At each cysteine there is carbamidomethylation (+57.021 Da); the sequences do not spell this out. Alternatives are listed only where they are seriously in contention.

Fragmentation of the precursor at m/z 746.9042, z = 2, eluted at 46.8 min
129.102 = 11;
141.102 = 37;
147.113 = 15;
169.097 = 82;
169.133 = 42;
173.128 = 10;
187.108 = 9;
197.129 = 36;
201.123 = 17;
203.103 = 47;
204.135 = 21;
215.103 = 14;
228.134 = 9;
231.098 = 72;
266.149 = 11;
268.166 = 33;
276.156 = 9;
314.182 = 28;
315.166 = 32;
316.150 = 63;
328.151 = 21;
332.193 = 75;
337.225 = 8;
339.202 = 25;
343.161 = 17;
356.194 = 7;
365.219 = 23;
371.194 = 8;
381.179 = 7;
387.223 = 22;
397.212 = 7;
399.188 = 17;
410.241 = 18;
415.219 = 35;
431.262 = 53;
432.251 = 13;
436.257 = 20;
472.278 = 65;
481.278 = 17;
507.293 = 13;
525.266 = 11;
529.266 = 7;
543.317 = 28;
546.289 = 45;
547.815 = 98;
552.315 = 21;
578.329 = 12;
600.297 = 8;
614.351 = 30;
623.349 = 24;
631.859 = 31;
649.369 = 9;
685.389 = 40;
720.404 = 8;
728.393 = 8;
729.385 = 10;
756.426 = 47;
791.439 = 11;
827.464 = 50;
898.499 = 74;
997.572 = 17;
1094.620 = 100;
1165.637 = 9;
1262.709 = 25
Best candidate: TEPAPVAAAAAAPVEK - almost certain
Elemental formula: C66H109N17O22
Calculated monoisotopic mass: 1491.7933 Da
Precursor mass error: +0.4 ppm
Share of listed intensity explained: 67%
Backbone bonds with an ion: 13 of 15
Protein match: Uncharacterized protein (Esi_0311_0009, D7FWQ9)
Residues: 164-179
Neutral mass: 1491.794 Da
Order not fixed by the main ion series: T1-E2, P13-V14
Annotated peaks:
129.102	y1-H2O
141.102	int PA-CO
147.113	y1
169.097	int PA
169.133	int PV-CO
197.129	int PV
203.103	a2
231.098	b2
266.149	int PAP
268.166	int APV
276.156	y2
328.151	b3
339.202	int APVA
365.219	int PAPV
371.194	a4
381.179	b4-H2O
397.212	int APVE
399.188	b4
410.241	int PVAAA
436.257	int PAPVA
472.278	y4
481.278	int PVAAAA
507.293	int PAPVAA
543.317	y5
547.815	y12²⁺
614.351	y6
623.349	y14-NH3²⁺
631.859	y14²⁺
685.389	y7
756.426	y8
827.464	y9
898.499	y10
997.572	y11
1094.620	y12
1262.709	y14

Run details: Source species: Ectocarpus siliculosus. Conditions of this sample: strain: Ec32; material: histones from isolated nuclei; extract: acid-extracted histones, SDS-PAGE gel band, protease digest. The digesting enzyme was trypsin. These are HCD spectra acquired on Q Exactive HF-X.